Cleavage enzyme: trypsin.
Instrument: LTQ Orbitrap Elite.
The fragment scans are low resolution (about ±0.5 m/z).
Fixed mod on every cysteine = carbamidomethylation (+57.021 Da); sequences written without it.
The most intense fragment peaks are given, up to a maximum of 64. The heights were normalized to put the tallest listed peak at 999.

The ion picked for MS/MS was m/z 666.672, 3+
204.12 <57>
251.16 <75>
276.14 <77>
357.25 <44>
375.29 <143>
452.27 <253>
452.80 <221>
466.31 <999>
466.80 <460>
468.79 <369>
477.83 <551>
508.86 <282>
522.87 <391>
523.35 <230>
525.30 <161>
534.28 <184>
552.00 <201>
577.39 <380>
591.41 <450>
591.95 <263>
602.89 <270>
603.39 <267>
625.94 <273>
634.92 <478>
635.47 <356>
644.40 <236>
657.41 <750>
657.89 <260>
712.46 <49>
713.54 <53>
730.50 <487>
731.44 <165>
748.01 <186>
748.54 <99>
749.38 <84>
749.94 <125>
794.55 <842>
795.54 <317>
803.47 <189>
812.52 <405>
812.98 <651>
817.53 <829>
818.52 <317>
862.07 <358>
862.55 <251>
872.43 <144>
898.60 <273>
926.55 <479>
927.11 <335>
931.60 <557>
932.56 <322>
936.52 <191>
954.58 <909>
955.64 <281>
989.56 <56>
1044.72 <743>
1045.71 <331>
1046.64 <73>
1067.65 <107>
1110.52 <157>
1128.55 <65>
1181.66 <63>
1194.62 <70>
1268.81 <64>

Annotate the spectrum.
y2 +EK	276.14
y3 +V	375.29
y6 +PEE	730.50
y7 +S	817.53
y8 +H	954.58
y8++	477.83
y9 +I	1067.65
y9++	534.28
y10++ +H	602.89
b4++	251.16
b7 +PPV	794.55
b8 +H	931.60
b8++	466.31
b9 +I	1044.72
b9++	522.87
b10 +H	1181.66
b10++	591.41
b11 +S	1268.81
b11++	634.92
b13++ +PE	748.01
b14++ +E	812.52
b15++ +V	862.07
b16++ +E	926.55
y6-H2O	712.46
y6-NH3	713.54
y8-H2O	936.52
b11-H2O++	625.94
b14-H2O++	803.47
y6 M+1	731.44
b7 M+1	795.54
y7 M+1	818.52
b8 M+1	932.56
y8 M+1	955.64
b9 M+1	1045.71

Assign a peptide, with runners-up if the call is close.
SQERPPVHIHSPEEVEK
Estimated confidence: 99%
Could also be: none found

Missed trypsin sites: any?
None.